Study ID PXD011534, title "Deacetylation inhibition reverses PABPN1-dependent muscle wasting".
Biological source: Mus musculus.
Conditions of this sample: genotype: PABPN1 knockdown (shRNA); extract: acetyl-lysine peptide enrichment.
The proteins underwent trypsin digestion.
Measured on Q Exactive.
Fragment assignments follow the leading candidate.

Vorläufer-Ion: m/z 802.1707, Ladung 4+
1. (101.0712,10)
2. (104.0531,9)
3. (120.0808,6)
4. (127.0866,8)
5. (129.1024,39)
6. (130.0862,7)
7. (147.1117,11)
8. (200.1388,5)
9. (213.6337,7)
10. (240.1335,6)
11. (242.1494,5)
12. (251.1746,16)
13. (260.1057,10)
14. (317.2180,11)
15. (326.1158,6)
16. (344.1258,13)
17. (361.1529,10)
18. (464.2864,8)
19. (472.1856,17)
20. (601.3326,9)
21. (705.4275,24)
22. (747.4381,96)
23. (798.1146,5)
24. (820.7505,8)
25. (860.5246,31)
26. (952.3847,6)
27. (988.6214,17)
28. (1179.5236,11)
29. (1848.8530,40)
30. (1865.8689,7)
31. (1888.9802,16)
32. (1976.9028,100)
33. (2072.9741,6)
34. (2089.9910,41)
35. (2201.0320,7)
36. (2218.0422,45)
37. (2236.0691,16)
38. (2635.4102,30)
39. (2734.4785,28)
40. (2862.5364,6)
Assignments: y1 at 147.1117 | y2 at 317.2180 | y3 at 464.2864 | y6 at 747.4381 | y7 at 860.5246 | y8 at 988.6214 | y22 at 2635.4102 | y23 at 2734.4785 | y24 at 2862.5364 | b3 at 344.1258 | b4 at 472.1856 | b8 at 952.3847 | b10 at 1179.5236 | b16 at 1848.8530 | b17 at 1976.9028 | b18 at 2089.9910 | b19 at 2218.0422 | y1-H2O at 129.1024 | y1-NH3 at 130.0862 | b3-H2O at 326.1158 | b18-NH3 at 2072.9741 | b19-NH3 at 2201.0320 | internal QL at 242.1494 | internal MQ at 260.1057 | internal TMQ at 361.1529 | internal PSVFK[Acetyl] at 601.3326 | imm Q at 101.0712 | imm M at 104.0531 | imm F at 120.0808
Suggested sequence: [Gln->pyro-Glu]-QTMQVDEHARPQTTLEQLQKLPSVFK[Acetyl]K [high, 99%]
Theoretical neutral mass: 3204.6601 Da
Share of listed intensity explained: 84%
Bond coverage: 14 of 26
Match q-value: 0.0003
Protein match: 3-ketoacyl-CoA thiolase, mitochondrial (Acaa2, Q8BWT1)
Protein positions: 215-241
Organism: Mus musculus
Neutral mass: 3204.654 Da